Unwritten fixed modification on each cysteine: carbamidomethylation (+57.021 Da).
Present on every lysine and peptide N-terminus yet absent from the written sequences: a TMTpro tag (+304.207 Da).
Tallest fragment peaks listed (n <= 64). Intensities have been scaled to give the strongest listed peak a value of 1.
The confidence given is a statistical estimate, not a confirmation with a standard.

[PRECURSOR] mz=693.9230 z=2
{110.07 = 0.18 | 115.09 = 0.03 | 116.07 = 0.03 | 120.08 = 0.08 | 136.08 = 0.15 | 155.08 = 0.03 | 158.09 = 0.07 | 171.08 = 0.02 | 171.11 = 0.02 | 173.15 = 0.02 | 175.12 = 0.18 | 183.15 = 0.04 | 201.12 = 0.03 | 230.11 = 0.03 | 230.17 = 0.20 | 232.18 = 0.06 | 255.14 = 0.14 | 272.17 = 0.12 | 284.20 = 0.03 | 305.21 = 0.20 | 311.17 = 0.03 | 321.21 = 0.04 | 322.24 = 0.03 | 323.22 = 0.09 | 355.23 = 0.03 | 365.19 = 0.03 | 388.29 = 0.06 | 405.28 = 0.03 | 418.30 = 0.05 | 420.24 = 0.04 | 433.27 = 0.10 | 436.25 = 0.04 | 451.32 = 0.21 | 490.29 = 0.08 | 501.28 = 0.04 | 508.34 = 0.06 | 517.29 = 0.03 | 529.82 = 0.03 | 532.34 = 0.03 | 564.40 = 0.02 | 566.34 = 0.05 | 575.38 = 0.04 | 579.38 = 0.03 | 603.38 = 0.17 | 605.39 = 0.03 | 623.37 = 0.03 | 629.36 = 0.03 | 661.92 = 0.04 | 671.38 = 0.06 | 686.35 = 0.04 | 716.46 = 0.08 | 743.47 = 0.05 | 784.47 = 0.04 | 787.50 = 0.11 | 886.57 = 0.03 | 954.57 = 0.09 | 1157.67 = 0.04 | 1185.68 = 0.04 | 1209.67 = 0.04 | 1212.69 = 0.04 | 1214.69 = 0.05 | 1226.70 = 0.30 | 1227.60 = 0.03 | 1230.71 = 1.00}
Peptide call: QGIIAVTQPR
Chance of being right: 99%
Competing matches: none in contention
Theoretical neutral mass: 1385.8315 Da
Precursor error: -0.1 ppm
Intensity explained: 31%
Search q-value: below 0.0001
Observed mass: 1385.831 Da
Identified fragments: 158.09 is y1-17, 175.12 is y1, 255.14 is y2-17, 272.17 is y2, 284.20 is internal-GII, 305.21 is tag ion, 355.23 is internal-GIIA, 405.28 is a1, 433.27 is b1, 490.29 is b2, 501.28 is y4, 575.38 is a3, 603.38 is b3, 671.38 is y6, 716.46 is b4, 784.47 is y7, 787.50 is b5, 886.57 is b6, 954.57 is y9

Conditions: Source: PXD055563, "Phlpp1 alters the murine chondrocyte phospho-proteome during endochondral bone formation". Sample from Mus musculus. Recorded for this sample: material: chondrocytes; extract: total protein (unenriched); fraction: 09. Cleavage enzyme: trypsin. Measurements were performed with Orbitrap Fusion Lumos as the instrument.